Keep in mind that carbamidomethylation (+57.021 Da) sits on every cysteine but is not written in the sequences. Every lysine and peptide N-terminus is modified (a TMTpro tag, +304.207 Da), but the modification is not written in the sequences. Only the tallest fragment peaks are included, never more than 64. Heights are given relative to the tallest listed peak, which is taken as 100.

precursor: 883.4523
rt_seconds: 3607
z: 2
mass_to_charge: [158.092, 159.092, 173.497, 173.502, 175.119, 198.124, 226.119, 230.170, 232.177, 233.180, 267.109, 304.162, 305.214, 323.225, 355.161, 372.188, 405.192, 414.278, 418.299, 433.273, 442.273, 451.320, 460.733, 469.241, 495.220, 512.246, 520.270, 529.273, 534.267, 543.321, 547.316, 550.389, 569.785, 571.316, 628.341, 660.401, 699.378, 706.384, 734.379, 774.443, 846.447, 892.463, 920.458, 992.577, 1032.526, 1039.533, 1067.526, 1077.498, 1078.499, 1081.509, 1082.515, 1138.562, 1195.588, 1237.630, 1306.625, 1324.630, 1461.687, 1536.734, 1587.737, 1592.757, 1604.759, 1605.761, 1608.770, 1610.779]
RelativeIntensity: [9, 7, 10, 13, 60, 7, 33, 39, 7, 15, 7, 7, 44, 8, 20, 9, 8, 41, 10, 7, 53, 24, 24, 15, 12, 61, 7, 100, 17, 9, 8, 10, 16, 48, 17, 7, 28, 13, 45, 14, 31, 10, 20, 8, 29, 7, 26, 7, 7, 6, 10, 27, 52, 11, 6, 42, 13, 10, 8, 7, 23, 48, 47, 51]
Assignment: HEYWFAVPQER
Probability: 0.99
Precursor error: -0.5 ppm | Bond coverage: 9 of 10
Matched peaks: y(1) = 175.119 | y(2) = 304.162 | y(4) = 529.273 | y(5) = 628.341 | y(6) = 699.378 | y(7) = 846.447 | y(8) = 1032.526 | y(9) = 1195.588 | y(10) = 1324.630 | b(1) = 442.273 | b(2) = 571.316 | b(3) = 734.379 | b(4) = 920.458 | b(5) = 1067.526 | b(5)^2+ = 534.267 | b(6) = 1138.562 | b(6)^2+ = 569.785 | b(7) = 1237.630 | y(1)-NH3 = 158.092 | y(4)-NH3 = 512.246 | y(10)-H2O = 1306.625 | a(1) = 414.278 | a(2) = 543.321 | a(3) = 706.384 | a(4) = 892.463 | a(5) = 1039.533 | int. PQ-CO = 198.124 | int. PQ = 226.119 | int. PQE = 355.161 | int. WFA = 405.192 | imm. W = 159.092 | whole tag = 305.214

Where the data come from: Organism(s): Rattus norvegicus. Sample conditions: material: whole brain. Cleavage enzyme: trypsin. Spectra were acquired by HCD fragmentation; the instrument was Orbitrap Fusion.